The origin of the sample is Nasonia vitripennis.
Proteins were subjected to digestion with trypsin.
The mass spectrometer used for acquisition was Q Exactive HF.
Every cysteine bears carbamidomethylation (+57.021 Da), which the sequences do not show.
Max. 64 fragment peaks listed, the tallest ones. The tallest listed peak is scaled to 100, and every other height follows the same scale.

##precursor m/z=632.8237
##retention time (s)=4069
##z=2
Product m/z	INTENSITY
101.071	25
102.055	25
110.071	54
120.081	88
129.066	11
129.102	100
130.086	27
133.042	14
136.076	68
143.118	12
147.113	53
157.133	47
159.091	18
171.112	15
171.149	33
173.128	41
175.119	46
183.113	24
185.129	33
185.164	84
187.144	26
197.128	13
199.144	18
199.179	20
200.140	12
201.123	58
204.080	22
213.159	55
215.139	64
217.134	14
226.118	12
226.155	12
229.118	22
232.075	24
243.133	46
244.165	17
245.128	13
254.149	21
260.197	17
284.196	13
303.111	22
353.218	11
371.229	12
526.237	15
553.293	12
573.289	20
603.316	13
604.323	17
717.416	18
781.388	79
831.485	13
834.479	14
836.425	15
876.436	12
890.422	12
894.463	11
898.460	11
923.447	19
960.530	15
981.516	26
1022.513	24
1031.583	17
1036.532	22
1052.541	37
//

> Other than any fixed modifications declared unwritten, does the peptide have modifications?
Modifications to report: none.

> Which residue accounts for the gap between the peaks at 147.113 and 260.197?
The gap equals 113.084 and corresponds to leucine or isoleucine (L/I), which has a residue mass of 113.084.

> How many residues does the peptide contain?
Peptide length = 11 residues.

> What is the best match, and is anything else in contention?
{"LDSDAQLFDIK": "almost certain"}

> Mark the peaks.
147.113 [y1] | 260.197 [y2] | 834.479 [y7] | 1036.532 [y9] | 229.118 [b2] | 890.422 [b8] | 129.102 [y1-H2O] | 130.086 [y1-NH3] | 201.123 [a2] | 101.071 [Q immonium] | 120.081 [F immonium]
Looks chimeric with: VLASLPMTGTFK (2+), giving 213.159 [b2] | 284.196 [b3] | 371.229 [b4] | 781.388 [y7] | 1052.541 [y10]